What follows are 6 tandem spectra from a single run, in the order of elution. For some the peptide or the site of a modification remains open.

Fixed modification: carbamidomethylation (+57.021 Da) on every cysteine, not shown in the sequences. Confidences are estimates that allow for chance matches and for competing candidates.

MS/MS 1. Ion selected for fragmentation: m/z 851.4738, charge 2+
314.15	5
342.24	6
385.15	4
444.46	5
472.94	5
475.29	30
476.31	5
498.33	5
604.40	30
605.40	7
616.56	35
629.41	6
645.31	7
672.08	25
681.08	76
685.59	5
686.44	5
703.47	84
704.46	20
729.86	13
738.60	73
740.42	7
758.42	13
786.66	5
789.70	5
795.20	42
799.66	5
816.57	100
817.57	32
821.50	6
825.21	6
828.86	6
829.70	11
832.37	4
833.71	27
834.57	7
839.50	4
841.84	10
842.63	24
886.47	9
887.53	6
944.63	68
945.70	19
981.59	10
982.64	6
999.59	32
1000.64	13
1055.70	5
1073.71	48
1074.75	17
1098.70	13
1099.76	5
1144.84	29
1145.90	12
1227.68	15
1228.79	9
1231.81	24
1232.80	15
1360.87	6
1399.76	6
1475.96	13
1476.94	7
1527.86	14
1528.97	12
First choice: ILDQ[+0.9840]SAEKIVETAKR
Certainty: 98%
Not ruled out: none
Modifications: deamidation on Q4 | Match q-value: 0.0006
Peaks accounted for: 314.15 -> a3, 342.24 -> b3, 472.94 -> y8^2, 475.29 -> y4, 476.31 -> y4 isotope, 604.40 -> y5, 605.40 -> y5 isotope, 616.56 -> y11^2, 629.41 -> b6, 672.08 -> y12-H2O^2, 681.08 -> y12^2, 685.59 -> y6-H2O, 686.44 -> y6-NH3, 703.47 -> y6, 704.46 -> y6 isotope, 738.60 -> y13^2, 740.42 -> b7-H2O, 758.42 -> b7, 795.20 -> y14^2, 799.66 -> y7-NH3, 816.57 -> y7, 817.57 -> y7 isotope, 842.63 -> precursor-H2O^2, 886.47 -> b8, 887.53 -> b8 isotope, 944.63 -> y8, 945.70 -> y8 isotope, 981.59 -> b9-H2O, 999.59 -> b9, 1000.64 -> b9 isotope, 1055.70 -> y9-H2O, 1073.71 -> y9, 1074.75 -> y9 isotope, 1098.70 -> b10, 1099.76 -> b10 isotope, 1144.84 -> y10, 1145.90 -> y10 isotope, 1227.68 -> b11, 1228.79 -> b11 isotope, 1231.81 -> y11, 1232.80 -> y11 isotope, 1360.87 -> y12, 1399.76 -> b13, 1475.96 -> y13, 1476.94 -> y13 isotope, 1527.86 -> b14, 1528.97 -> b14 isotope

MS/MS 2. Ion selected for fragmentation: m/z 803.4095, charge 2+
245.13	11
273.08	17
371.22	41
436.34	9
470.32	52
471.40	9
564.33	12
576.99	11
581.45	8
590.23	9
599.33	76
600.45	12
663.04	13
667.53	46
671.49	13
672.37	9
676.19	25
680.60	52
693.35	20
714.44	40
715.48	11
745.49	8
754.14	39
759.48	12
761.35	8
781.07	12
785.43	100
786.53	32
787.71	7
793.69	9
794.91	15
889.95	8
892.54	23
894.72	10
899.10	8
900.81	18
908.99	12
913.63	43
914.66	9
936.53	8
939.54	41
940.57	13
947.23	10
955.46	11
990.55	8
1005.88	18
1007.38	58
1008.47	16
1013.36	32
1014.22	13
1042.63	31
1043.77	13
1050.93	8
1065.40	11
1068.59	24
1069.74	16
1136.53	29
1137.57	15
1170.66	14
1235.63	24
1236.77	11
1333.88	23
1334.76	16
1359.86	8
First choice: [+26.0157]-VFYQEKADEVPVR
Certainty: 30%
Not ruled out: none
Peaks accounted for: 245.13 -> a2, 273.08 -> b2, 371.22 -> y3, 436.34 -> b3, 470.32 -> y4, 471.40 -> y4 isotope, 564.33 -> b4, 576.99 -> y10-H2O^2, 581.45 -> y5-H2O, 599.33 -> y5, 600.45 -> y5 isotope, 667.53 -> y11^2, 693.35 -> b5, 714.44 -> y6, 715.48 -> y6 isotope, 785.43 -> y7, 786.53 -> y7 isotope, 892.54 -> b7, 913.63 -> y8, 914.66 -> y8 isotope, 990.55 -> b8-NH3, 1007.38 -> b8, 1008.47 -> b8 isotope, 1042.63 -> y9, 1043.77 -> y9 isotope, 1136.53 -> b9, 1137.57 -> b9 isotope, 1170.66 -> y10, 1235.63 -> b10, 1236.77 -> b10 isotope

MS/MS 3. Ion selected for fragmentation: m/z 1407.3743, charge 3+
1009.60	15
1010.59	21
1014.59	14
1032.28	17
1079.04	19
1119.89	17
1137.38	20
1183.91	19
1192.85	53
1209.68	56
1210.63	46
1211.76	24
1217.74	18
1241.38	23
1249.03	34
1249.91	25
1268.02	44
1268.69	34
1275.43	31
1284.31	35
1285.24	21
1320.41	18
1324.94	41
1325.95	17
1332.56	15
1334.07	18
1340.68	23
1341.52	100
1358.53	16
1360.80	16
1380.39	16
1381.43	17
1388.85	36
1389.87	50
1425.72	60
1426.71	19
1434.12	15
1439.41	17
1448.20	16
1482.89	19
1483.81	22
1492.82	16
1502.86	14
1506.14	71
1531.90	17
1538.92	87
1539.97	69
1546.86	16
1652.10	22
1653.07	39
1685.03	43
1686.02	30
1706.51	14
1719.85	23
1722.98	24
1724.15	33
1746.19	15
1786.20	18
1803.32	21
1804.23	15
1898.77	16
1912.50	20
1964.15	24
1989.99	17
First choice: KN[+0.9840]QLINEFKTHESDTGSPEVQIAILTDSINNLNEHLR at M+1
Certainty: 35%
Not ruled out: KN[+0.9840]QLINEFKTHESDTGSPEVQ[+0.9840]IAILTDSINNLNEHLR, probability 10%; KNQ[+0.9840]LINEFKTHESDTGSPEVQ[+0.9840]IAILTDSINNLNEHLR, probability 10%; KNQLIN[+0.9840]EFKTHESDTGSPEVQ[+0.9840]IAILTDSINNLNEHLR, probability 10%
Peaks accounted for (first sequence): 1009.60 -> y8, 1014.59 -> b18^2, 1032.28 -> y18^2, 1079.04 -> b19^2, 1192.85 -> b21^2, 1209.68 -> y10, 1210.63 -> y10 isotope, 1217.74 -> b10, 1249.03 -> b22^2, 1268.02 -> y23^2, 1324.94 -> y11 or y24^2, 1341.52 -> b24^2, 1388.85 -> b25-H2O^2, 1425.72 -> y12, 1426.71 -> y12 isotope, 1439.41 -> b26-H2O^2, 1448.20 -> b26^2, 1483.81 -> b12, 1506.14 -> b27^2, 1538.92 -> y13, 1539.97 -> y13 isotope, 1652.10 -> y14, 1719.85 -> b31^2, 1722.98 -> y15, 1964.15 -> y17

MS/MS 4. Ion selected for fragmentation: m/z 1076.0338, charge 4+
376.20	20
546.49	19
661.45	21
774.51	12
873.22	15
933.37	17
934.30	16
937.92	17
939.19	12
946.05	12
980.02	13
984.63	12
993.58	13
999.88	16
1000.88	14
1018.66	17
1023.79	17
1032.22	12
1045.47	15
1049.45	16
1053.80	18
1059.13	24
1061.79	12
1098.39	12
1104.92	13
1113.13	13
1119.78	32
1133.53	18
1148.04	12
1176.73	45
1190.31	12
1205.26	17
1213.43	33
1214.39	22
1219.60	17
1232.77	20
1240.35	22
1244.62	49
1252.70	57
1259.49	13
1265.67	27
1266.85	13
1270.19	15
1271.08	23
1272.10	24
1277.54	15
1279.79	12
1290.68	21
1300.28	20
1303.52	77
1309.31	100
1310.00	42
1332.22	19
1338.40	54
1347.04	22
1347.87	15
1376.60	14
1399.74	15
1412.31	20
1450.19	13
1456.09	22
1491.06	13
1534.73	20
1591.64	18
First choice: VRELVVQAGNTGTQDKATDLQSIQDEISALTDEIDGISNR at M+1
Certainty: 30%
Not ruled out: VRELVVQAGNTGTQDKATDLQSIQ[+0.9840]DEISALTDEIDGISNR, probability 15%; VRELVVQ[+0.9840]AGNTGTQDKATDLQSIQDEISALTDEIDGISNR, probability 10%; VRELVVQAGNTGTQ[+0.9840]DKATDLQSIQDEISALTDEIDGISNR, probability 10%
Peaks accounted for (first sequence): 376.20 -> y3, 546.49 -> y5, 661.45 -> y6, 774.51 -> y7, 933.37 -> b26^3, 1018.66 -> y9, 1023.79 -> b29^3, 1045.47 -> y29^3, 1049.45 -> b20^2, 1113.13 -> b21^2, 1119.78 -> y10, 1133.53 -> b32^3, 1176.73 -> b33^3, 1213.43 -> b23^2, 1232.77 -> y11, 1252.70 -> b35^3, 1277.54 -> b24^2, 1309.31 -> b37^3, 1338.40 -> b38^3, 1456.09 -> b27^2, 1591.64 -> b30^2

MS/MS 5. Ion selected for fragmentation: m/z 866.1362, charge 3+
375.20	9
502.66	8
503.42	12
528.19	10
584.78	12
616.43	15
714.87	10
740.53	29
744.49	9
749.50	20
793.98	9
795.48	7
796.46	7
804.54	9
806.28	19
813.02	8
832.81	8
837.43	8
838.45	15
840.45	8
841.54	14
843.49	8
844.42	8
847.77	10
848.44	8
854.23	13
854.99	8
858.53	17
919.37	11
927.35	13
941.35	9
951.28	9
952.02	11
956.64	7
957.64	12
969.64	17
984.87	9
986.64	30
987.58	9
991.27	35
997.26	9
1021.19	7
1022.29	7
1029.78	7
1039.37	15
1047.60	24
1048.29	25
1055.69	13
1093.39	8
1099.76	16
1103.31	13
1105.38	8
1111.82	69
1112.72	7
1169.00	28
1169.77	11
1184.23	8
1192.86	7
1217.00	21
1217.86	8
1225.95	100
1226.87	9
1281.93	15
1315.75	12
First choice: LVLSKEGAEQIISEIQNQLQN[+0.9840]LK
Certainty: 70%
Not ruled out: LVLSKEGAEQIISEIQNQLQ[+0.9840]NLK, probability 25%
Peaks accounted for (first sequence): 375.20 -> y3, 503.42 -> y4, 616.43 -> y5, 714.87 -> y12^2, 740.53 -> b14-H2O^2, 744.49 -> y6, 749.50 -> b14^2, 806.28 -> b15^2, 841.54 -> y7-NH3, 858.53 -> y7, 927.35 -> b17^2, 969.64 -> y8-NH3, 986.64 -> y8, 987.58 -> y8 isotope, 991.27 -> b18^2, 1047.60 -> b19^2, 1055.69 -> b10, 1099.76 -> y9, 1111.82 -> b20^2, 1192.86 -> y21^2, 1217.00 -> b22-H2O^2, 1225.95 -> b22^2, 1281.93 -> b12, 1315.75 -> y11

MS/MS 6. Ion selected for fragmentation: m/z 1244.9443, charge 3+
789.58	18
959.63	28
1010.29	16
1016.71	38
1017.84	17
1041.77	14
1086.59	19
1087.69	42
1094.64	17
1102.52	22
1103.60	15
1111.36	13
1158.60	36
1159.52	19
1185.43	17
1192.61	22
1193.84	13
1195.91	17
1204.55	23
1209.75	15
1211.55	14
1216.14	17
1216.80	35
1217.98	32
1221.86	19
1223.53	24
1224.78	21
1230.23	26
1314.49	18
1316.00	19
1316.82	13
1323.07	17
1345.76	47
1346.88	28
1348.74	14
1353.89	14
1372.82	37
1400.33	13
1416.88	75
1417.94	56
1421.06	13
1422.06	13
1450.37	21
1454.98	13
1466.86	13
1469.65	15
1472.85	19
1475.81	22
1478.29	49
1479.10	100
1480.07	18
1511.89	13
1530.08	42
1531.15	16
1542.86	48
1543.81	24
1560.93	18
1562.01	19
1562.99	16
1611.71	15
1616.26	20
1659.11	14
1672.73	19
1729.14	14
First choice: GMAEMQKGGVIMDVIN[+0.9840]AEQAKIAEEAGAVAVMALER at M+1
Certainty: 60%
Not ruled out: GMAEMQKGGVIMDVINAEQ[+0.9840]AKIAEEAGAVAVMALER at M+1, probability 20%
Peaks accounted for (first sequence): 789.58 -> y7, 959.63 -> y9, 1016.71 -> y10, 1017.84 -> y10 isotope, 1086.59 -> y21^2, 1087.69 -> y11, 1102.52 -> b11 or b21^2, 1158.60 -> b22^2 or y33^3, 1192.61 -> y23^2, 1216.80 -> y12, 1217.98 -> y12 isotope, 1316.00 -> y25^2, 1345.76 -> y13, 1346.88 -> y13 isotope, 1348.74 -> b13, 1416.88 -> y14, 1417.94 -> y14 isotope, 1450.37 -> y28^2, 1479.10 -> y29^2, 1511.89 -> y15-H2O, 1530.08 -> y15, 1531.15 -> y15 isotope, 1542.86 -> y30^2 or b15-H2O, 1560.93 -> b15, 1562.01 -> b15 isotope, 1672.73 -> y32^2, 1729.14 -> y17

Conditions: Species sampled: Bacillus subtilis subsp. subtilis str. 168. Experimental condition: strain: 168 trp+; material: cells (intracellular proteins); extract: Arg-C digest; method: LTQ Orbitrap Elite, CID. Fragmentation method: CID. Fragment masses are of low resolution, good to about 0.5 m/z.